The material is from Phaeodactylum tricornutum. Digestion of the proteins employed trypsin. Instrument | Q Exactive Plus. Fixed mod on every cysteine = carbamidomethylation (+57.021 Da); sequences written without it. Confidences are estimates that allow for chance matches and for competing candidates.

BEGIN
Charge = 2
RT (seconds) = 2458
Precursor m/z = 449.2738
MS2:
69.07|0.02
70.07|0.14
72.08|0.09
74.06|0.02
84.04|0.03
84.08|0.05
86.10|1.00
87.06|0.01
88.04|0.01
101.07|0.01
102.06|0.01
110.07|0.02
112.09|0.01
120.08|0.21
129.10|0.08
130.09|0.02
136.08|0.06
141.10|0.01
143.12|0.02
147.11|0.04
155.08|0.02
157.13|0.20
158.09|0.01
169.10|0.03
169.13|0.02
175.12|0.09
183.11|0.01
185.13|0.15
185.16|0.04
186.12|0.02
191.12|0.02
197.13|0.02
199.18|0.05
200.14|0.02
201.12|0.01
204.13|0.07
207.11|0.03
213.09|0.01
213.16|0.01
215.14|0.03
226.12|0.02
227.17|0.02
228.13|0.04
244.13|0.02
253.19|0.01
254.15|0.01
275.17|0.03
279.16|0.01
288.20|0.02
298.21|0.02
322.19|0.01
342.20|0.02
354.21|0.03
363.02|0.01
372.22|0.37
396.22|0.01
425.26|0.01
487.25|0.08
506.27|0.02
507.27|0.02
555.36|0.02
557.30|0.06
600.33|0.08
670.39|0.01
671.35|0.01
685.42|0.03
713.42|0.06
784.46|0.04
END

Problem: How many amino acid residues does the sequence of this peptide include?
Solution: Residue count: 9.

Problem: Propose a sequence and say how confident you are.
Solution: LAILDPAGK, very strong

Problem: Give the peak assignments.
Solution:
147.11  y1
204.13  y2
275.17  y3
372.22  y4
487.25  y5
244.13  y5 2+
600.33  y6
713.42  y7
784.46  y8
185.13  b2
298.21  b3
129.10  y1-H2O
130.09  y1-NH3
186.12  y2-H2O
354.21  y4-H2O
157.13  a2
141.10  internal-PA-CO
169.10  internal-PA
199.18  internal-IL-CO
213.09  internal-DP
226.12  internal-PAG
227.17  internal-IL
342.20  internal-ILD
70.07  P immonium
84.08  K-NH3 immonium
86.10  L/I immonium
88.04  D immonium

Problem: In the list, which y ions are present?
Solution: y1, y2, y3, y4, y5, y6, y7 and y8.

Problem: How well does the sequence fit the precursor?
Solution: m/z (calc) = 449.2738; error = -0.1 ppm.

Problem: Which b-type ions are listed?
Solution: b2 and b3.